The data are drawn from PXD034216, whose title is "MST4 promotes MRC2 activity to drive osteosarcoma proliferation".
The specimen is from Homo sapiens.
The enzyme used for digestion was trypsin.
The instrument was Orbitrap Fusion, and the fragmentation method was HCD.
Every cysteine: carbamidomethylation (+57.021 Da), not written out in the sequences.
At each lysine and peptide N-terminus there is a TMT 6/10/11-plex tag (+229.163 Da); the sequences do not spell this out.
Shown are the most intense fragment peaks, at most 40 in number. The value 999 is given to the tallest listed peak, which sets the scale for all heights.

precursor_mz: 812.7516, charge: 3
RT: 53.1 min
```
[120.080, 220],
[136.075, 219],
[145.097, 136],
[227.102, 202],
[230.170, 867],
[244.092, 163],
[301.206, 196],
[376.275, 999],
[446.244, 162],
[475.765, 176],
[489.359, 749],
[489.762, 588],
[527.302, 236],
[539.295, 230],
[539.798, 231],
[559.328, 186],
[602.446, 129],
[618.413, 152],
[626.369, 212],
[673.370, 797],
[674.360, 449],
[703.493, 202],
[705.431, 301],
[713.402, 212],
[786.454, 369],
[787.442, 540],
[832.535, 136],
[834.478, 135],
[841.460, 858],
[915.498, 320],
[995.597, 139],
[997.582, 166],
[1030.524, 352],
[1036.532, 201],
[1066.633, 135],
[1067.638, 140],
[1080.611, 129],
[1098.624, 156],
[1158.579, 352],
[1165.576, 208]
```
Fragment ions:
m/z 376.275: y1
m/z 230.170: tag ion
m/z 673.370: b4
m/z 489.359: y2
m/z 786.454: b5
m/z 1030.524: b7
m/z 1158.579: b8
m/z 915.498: b6
m/z 705.431: y4
m/z 1165.576: y8
m/z 1036.532: y7
m/z 559.328: b3
m/z 244.092: int. DQ
m/z 446.244: b2
m/z 834.478: y5
Peptide: ESLNLEDQIESDESELK, almost certain, 99%
Modified residues: only the fixed ones | Formula: C97[13C]8H172N22[15N]2O41 | Monoisotopic mass: 2435.2321 Da | Error: +0.4 ppm | Species: Homo sapiens | Order taken from the database: E1-S2, S11-D12, S14-E15